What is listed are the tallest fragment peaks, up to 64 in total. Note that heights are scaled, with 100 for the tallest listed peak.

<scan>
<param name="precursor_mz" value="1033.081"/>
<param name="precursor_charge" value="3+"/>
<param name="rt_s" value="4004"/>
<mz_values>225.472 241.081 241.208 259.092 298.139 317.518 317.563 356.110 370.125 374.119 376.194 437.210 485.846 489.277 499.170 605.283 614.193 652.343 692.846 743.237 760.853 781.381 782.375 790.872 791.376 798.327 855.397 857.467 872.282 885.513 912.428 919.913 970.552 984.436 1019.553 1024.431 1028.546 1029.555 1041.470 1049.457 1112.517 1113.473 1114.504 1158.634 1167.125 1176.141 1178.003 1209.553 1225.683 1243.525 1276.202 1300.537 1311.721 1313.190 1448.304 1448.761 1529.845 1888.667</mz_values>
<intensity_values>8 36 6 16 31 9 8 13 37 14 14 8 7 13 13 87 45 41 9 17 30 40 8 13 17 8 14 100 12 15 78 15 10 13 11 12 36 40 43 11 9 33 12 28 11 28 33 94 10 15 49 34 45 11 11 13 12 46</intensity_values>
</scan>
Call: (pyro)-QEEEDEEEEEEEKDQPAEMEYLNSR, 99%
Modified residues: cyclisation to pyroglutamate on the N-terminus
Calculated mass: 3096.2150 Da
Protein: Transcription cofactor vestigial-like protein 3 (VGLL3, A8MV65)
Protein's organism: Homo sapiens
Observed mass: 3096.221 Da
Order not fixed by the main ion series: Q1-E2, K13-Q15, N23-R25
Fragment annotation:
- 1209.553: y10
- 605.283: y10^2
- 912.428: y7
- 1888.667: b15
- 614.193: b5
- 1041.470: y8
- 652.343: y5
- 781.381: y6
- 370.125: b3
- 241.081: b2
- 1178.003: y19^2
- 1113.473: y18^2
- 298.139: internal PAE
- 791.376: y13^2 M+1
- 743.237: b6
- 259.092: internal EE
- 919.913: y15^2
- 376.194: y3
- 374.119: internal EED
- 855.397: y14^2
- 984.436: y16^2
- 489.277: y4
- 499.170: b4
- 356.110: internal EED-18
- 790.872: y13^2
- 1024.431: y8-17
- 872.282: b7
- 1112.517: y9

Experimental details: Species sampled: Homo sapiens. Experimental condition: strain: U2OS; treatment: hydroxyurea; time: 24 h; extract: His10-SUMO-2 conjugate purification (denaturing). Proteins were cut into peptides with trypsin. The technique used to fragment the peptides was HCD.